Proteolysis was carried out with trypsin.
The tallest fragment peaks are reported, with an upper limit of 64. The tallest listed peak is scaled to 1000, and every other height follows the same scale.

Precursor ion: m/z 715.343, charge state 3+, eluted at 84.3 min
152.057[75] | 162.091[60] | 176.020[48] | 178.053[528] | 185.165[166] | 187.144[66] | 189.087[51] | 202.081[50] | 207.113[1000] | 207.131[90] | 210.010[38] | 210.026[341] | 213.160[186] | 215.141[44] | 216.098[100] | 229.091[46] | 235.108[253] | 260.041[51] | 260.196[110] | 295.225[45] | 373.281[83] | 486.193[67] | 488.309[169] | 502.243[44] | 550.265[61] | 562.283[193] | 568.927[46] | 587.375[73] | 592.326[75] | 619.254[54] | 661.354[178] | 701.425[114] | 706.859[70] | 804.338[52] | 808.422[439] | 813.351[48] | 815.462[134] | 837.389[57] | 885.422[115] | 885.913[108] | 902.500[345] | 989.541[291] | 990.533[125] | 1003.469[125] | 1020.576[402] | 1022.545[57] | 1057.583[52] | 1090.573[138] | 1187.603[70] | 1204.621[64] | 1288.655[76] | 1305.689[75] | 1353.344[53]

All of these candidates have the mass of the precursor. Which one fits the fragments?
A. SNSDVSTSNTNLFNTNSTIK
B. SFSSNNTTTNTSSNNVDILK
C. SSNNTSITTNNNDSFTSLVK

B, namely SFSSNNTTTNTSSNNVDILK.

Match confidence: 0.99
Ion assignments:
a2: 207.11
y8: 902.50
b2: 235.11
y4: 488.31
y10: 1090.57
y7: 815.46
y6: 701.43
y2: 260.20
int(NT): 216.10
y3: 373.28
y12-17: 1288.66
y5: 587.38
y11-17: 1187.60
y3(2+): 187.14
y11: 1204.62
b6-18: 619.25
int(TS): 189.09
int(SN): 202.08
int(NN): 229.09